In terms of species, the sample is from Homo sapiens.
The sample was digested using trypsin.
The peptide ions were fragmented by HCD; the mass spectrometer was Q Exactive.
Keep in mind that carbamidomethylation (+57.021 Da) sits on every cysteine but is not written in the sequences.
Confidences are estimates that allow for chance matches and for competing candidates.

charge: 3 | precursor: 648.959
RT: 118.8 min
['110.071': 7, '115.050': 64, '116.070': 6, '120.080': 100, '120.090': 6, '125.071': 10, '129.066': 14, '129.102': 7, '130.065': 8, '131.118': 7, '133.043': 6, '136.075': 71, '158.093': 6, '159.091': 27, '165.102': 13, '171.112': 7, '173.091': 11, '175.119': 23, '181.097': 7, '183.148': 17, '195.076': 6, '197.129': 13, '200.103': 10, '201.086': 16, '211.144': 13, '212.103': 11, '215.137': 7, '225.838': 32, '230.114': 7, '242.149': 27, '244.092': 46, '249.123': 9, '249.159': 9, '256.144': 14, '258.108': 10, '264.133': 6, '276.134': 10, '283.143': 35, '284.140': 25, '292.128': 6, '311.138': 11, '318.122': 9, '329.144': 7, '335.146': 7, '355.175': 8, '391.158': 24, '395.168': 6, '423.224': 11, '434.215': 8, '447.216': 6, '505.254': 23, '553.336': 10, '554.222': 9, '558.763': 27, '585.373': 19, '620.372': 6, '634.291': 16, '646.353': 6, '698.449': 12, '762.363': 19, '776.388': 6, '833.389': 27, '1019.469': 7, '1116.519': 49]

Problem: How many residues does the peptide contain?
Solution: Length: 15 residues.

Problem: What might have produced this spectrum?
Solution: (carb)-AEFYFQPWAQEAVCR
Chance of being right: 85%

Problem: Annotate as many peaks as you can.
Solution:
  120.080 immonium F
  136.075 immonium Y
  115.050 b1
  1116.519 y9
  244.092 b2
  283.143 internal-FY-CO
  558.763 y9++
  833.389 y7
  159.091 immonium W
  284.140 internal-PW
  391.158 b3
  175.119 y1
  505.254 y4
  762.363 y6
  634.291 y5
  201.086 internal-EA
  256.144 internal-PW-CO
  311.138 internal-FY
  173.091 internal-EA-CO
  276.134 internal-FQ
  200.103 internal-AQ
  258.108 internal-QE
  318.122 y2-NH3
  554.222 b4
  434.215 y3
  355.175 internal-PWA
  230.114 internal-QE-CO
  329.144 internal-AQE
  171.112 internal-AV
  335.146 y2
  1019.469 y8
  158.093 y1-NH3
  133.043 immonium C(cam)

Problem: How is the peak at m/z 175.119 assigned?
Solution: The annotation at m/z 175.119 is y1, which stands for the last residue (R), charge 1+.

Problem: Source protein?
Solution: SWI/SNF-related matrix-associated actin-dependent regulator of chromatin subfamily D member 1 (SMARCD1, Q96GM5), residues 479 to 493.

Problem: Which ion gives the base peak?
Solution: Identity of m/z 120.080: immonium F - the immonium ion of phenylalanine.

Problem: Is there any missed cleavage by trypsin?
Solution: No missed cleavages.